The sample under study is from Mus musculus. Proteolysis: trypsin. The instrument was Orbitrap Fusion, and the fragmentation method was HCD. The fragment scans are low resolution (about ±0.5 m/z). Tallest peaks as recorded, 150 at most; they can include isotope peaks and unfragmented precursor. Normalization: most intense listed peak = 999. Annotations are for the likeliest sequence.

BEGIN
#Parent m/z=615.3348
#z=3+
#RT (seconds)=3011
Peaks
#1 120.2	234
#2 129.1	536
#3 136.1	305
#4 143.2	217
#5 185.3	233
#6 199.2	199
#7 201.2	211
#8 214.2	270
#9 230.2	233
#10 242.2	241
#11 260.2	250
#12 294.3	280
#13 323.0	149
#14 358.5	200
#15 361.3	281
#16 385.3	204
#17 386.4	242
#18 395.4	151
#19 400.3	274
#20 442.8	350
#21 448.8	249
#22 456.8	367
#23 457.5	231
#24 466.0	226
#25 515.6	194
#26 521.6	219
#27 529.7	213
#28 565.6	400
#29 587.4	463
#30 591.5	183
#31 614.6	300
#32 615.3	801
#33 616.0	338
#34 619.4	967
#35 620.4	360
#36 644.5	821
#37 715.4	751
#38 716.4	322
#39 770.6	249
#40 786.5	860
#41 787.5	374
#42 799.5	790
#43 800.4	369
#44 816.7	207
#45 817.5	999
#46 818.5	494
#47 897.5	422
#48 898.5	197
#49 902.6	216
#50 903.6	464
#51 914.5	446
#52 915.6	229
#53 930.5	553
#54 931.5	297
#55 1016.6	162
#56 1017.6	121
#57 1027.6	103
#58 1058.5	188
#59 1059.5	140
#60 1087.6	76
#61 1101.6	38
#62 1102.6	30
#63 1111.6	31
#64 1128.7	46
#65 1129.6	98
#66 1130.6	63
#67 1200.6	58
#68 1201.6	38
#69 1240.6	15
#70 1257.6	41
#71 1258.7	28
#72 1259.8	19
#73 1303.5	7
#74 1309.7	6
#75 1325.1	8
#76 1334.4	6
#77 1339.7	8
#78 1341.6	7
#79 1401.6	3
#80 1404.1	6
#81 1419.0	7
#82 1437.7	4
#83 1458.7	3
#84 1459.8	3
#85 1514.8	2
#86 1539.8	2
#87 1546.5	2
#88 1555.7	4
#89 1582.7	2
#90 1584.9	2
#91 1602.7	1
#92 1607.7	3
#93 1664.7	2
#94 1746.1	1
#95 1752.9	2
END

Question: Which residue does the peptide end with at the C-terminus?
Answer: Leucine or isoleucine (L/I).

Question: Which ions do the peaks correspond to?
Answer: 120.2 (imm. F), 242.2 (a2 or y2-18), 260.2 (y2), 294.3 (y5(2+)), 323.0 (y6(2+)), 358.5 (y7(2+) or b6(2+)), 361.3 (y3), 385.3 (b3), 448.8 (y9-18(2+)), 456.8 (b8-18(2+)), 466.0 (b8(2+)), 529.7 (b9(2+)), 565.6 (b10(2+)), 587.4 (y5), 619.4 (b5), 620.4 (b5 13C), 644.5 (y6), 715.4 (y7), 786.5 (y8), 787.5 (y8 13C), 799.5 (b7-18), 800.4 (b7-18 13C), 817.5 (b7), 818.5 (b7 13C), 914.5 (y9), 915.6 (y9 13C), 930.5 (b8), 931.5 (b8 13C), 1027.6 (y10), 1058.5 (b9), 1059.5 (b9 13C), 1101.6 (a10), 1128.7 (y11), 1129.6 (b10), 1130.6 (b10 13C), 1200.6 (b11), 1201.6 (b11 13C), 1257.6 (b12), 1258.7 (b12 13C), 1459.8 (y14), 1584.9 (b15)

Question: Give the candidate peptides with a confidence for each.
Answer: IRDSFPTLQAAGPETKL
Conf.: 99%
Alternative assignments: none

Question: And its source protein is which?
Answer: StAR-related lipid transfer protein 8 (Stard8, Q8K031), residues 1003 to 1019.

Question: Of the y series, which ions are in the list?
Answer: y2, y3, y5, y6, y7, y8, y9, y10, y11 and y14.

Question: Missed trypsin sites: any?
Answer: After R2 and K16; 2 in total.